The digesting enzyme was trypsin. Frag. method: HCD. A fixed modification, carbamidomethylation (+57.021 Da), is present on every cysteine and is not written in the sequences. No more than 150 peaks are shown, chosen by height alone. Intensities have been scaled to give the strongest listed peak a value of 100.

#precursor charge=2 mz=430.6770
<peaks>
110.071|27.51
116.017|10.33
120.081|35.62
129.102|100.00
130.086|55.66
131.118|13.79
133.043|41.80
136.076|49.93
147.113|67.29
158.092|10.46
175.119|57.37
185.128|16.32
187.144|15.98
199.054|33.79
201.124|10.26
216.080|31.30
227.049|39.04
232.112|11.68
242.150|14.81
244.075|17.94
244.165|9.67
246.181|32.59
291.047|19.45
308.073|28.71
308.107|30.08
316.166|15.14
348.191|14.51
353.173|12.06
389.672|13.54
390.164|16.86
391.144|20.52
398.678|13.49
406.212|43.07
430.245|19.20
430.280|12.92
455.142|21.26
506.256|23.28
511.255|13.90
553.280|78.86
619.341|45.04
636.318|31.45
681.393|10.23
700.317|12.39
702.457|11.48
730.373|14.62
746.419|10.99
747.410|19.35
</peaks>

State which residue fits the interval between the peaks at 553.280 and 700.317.
The spacing comes out at 147.037. That corresponds to methionine (M) with oxidation, residue mass 147.035.

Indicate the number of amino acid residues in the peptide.
Residues: 6.

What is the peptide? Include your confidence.
CM(+15.99)FCVK
Estimated confidence: 99%

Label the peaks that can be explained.
| m/z | ion |
|---|---|
| 120.081 | immonium F |
| 129.102 | y1-H2O |
| 130.086 | y1-NH3 |
| 133.043 | a1 |
| 147.113 | y1 |
| 244.075 | b2-CH4SO |
| 246.181 | y2 |
| 308.073 | b2 |
| 391.144 | b3-CH4SO |
| 398.678 | parent-CH4SO 2+ |
| 406.212 | y3 |
| 455.142 | b3 |
| 553.280 | y4 |
| 636.318 | y5-CH4SO |
| 700.317 | y5 |

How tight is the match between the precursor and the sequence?
m/z (calc) = 430.6768; error = +0.5 ppm.

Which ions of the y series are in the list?
y1, y2, y3, y4 and y5.

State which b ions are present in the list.
b2 and b3.

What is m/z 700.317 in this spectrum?
Peak m/z 700.317 -> y5: the last 5 residues (MFCVK), charge 1+.